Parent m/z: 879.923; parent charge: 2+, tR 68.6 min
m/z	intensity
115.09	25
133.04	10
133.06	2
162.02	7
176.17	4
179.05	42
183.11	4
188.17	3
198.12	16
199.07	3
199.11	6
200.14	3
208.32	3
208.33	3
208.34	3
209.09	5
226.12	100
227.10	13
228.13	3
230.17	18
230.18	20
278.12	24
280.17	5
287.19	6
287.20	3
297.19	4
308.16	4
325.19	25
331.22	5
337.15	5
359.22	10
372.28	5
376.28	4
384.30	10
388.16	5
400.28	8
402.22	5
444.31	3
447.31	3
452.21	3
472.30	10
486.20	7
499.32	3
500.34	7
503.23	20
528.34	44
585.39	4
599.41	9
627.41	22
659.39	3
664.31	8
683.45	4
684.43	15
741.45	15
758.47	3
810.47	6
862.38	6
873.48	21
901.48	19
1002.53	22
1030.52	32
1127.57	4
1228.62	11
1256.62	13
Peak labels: y1 +C(cam) at 179.05, y2 +V at 278.12, y4 +PQ at 503.23, b1 +(tmt)-G at 287.19, b2 +L at 400.28, b3 +Q at 528.34, b4 +V at 627.41, b5 +G at 684.43, b6 +G at 741.45, b7 +C(cam) at 901.48, b8 +E at 1030.52, b9 +P at 1127.57, b10 +E at 1256.62, y3-18 at 388.16, y4-17 at 486.20, a2 at 372.28, a3 at 500.34, a4 at 599.41, a7 at 873.48, a8 at 1002.53, a10 at 1228.62, int PQV at 325.19, int PEPQ at 452.21, C(cam) immonium at 133.04, intact tag at 230.17
Leading candidate: (tmt)-GLQVGGC(cam)EPEPQVC(cam) (firm)
Share of listed intensity explained: 55%
Backbone bonds with an ion: 12 of 13
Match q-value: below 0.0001
Protein: Thimet oligopeptidase (THOP1, P52888)
Organism: Homo sapiens
Observed mass: 1757.831 Da
Stretches of unproven order: P11-Q12

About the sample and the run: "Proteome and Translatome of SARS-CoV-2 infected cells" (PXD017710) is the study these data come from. The sample was prepared from Homo sapiens. Experimental condition: run type: fraction series; material: cells; fraction: 2. The proteins underwent trypsin digestion. Instrument used: Q Exactive HF. Fragmentation used: HCD.